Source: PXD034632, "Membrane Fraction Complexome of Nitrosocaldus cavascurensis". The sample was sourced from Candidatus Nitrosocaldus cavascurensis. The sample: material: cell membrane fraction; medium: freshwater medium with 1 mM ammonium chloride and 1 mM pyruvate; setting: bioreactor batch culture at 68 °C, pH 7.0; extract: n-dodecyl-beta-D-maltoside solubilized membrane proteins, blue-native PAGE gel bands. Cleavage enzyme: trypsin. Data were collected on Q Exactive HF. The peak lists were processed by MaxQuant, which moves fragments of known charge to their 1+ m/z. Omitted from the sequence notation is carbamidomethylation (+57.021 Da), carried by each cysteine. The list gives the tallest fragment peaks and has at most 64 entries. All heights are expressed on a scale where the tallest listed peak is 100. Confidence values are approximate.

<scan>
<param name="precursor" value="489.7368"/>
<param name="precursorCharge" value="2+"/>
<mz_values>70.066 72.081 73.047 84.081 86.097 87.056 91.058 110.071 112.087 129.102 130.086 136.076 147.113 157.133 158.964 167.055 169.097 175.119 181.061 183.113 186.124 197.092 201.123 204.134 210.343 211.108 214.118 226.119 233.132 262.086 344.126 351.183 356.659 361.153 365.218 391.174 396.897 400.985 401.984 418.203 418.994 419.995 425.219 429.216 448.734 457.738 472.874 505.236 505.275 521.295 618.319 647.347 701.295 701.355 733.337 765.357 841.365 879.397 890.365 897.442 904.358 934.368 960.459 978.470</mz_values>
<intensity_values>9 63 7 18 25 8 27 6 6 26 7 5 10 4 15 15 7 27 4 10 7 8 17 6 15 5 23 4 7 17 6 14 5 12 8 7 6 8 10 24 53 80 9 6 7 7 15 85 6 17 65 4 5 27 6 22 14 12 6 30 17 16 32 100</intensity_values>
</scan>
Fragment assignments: 978.47 is precursor | 505.24 is y5 | 618.32 is y6 | 72.08 is imm. V | 175.12 is y1 | 701.36 is y7-CH4SO | 86.10 is imm. L/I | 418.20 is y4 | 214.12 is b2 | 765.36 is y7 | 879.40 is y8 | 361.15 is b3 | 87.06 is imm. N | 197.09 is b2-NH3 | 457.74 is precursor-CH4SO++ | 186.12 is a2 | 344.13 is b3-NH3 | 112.09 is imm. R-NH3
Candidate sequences:
1) VNM[+15.9949]LSGGER - 99%
Mods: oxidation on M3 | Elemental formula: C38H67N13O15S | Theoretical neutral mass: 977.4600 Da | Backbone bonds with an ion: 6 of 8 | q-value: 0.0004 | Observed mass: 977.459 Da